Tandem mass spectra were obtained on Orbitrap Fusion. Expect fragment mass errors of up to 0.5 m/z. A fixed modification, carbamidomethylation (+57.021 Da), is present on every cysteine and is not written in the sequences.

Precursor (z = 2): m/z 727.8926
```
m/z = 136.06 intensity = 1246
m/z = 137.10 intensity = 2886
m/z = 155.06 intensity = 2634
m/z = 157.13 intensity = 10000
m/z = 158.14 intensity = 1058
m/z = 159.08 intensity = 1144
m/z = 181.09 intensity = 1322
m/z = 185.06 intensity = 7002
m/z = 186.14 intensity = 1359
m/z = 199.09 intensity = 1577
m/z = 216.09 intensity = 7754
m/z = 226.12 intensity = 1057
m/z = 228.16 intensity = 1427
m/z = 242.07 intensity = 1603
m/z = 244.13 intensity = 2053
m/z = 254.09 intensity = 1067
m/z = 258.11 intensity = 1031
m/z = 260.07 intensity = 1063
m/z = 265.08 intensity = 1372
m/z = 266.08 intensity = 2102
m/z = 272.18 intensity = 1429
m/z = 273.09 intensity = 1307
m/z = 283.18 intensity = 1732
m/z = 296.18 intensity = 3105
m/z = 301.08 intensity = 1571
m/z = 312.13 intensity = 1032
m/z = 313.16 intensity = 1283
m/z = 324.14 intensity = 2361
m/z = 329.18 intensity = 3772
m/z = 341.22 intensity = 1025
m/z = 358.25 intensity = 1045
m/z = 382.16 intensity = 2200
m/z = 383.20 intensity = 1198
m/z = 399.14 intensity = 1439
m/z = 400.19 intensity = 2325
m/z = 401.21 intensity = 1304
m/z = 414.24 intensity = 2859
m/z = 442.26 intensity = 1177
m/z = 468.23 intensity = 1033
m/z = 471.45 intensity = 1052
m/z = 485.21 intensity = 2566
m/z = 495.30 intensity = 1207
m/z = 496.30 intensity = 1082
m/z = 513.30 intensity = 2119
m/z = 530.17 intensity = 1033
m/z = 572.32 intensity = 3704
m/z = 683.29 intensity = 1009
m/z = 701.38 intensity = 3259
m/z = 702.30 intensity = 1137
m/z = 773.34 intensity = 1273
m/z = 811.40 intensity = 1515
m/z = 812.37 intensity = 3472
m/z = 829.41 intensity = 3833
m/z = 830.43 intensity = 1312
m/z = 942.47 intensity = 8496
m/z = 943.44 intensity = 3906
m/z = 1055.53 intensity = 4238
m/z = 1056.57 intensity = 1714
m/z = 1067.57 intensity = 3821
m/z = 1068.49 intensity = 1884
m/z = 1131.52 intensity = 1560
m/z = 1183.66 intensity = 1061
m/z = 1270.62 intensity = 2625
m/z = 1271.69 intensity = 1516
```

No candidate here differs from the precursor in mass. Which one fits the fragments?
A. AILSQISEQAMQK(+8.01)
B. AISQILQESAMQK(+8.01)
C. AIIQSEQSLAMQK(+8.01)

B
Matched b and y ions: 10 for A, 16 for B and 9 for C.

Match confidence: 0.99
Peak labels: 155.06 is y1+, 283.18 is y2+, 414.24 is y3+, 485.21 is y4+, 572.32 is y5+, 701.38 is y6+, 829.41 is y7+, 942.47 is y8+, 1055.53 is y9+, 1183.66 is y10+, 1270.62 is y11+, 185.06 is b2+, 272.18 is b3+, 400.19 is b4+, 513.30 is b5+, 137.10 is y1-H2O+, 265.08 is y2-H2O+, 468.23 is y4-NH3+, 811.40 is y7-H2O+, 812.37 is y7-NH3+, 254.09 is b3-H2O+, 382.16 is b4-H2O+, 495.30 is b5-H2O+, 157.13 is a2+, 244.13 is a3+, 702.30 is y6+ iso1, 830.43 is y7+ iso1, 943.44 is y8+ iso1, 1056.57 is y9+ iso1, 1271.69 is y11+ iso1